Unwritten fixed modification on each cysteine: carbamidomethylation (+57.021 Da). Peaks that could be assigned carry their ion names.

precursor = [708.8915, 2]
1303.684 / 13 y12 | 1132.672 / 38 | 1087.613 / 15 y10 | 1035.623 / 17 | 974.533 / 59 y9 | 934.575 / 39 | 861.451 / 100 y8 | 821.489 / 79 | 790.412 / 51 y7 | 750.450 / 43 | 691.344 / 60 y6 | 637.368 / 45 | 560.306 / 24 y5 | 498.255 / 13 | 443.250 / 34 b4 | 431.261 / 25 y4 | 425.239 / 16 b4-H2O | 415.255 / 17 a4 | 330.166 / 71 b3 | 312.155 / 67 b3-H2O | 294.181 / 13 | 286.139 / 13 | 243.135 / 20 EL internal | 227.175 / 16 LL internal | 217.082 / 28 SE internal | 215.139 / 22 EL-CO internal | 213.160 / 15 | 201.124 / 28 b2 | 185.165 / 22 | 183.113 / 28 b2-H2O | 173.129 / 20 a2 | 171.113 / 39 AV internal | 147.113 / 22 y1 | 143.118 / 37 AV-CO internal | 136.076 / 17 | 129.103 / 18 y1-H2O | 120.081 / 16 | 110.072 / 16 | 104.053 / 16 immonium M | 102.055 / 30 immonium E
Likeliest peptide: ISELLAVMENGLK
Certainty: confident, 99%
Molecular formula: C62H109N15O20S
Theoretical neutral mass: 1415.7694 Da
Precursor error: -0.7 ppm
Share of listed intensity explained: 69%
Backbone bonds with an ion: 10 of 12
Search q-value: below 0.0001
Protein match: Glutathione S-transferase LANCL1 (lancl1, A0A8P4FVB0)
Location: 42-54
Precursor neutral mass: 1415.768 Da

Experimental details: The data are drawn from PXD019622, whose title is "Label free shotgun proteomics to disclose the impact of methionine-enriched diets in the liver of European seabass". The sample under study is from Dicentrarchus labrax. Conditions of this sample: material: liver; time: 85 days of feeding. Cleavage enzyme: trypsin. Acquisition was done on Q Exactive.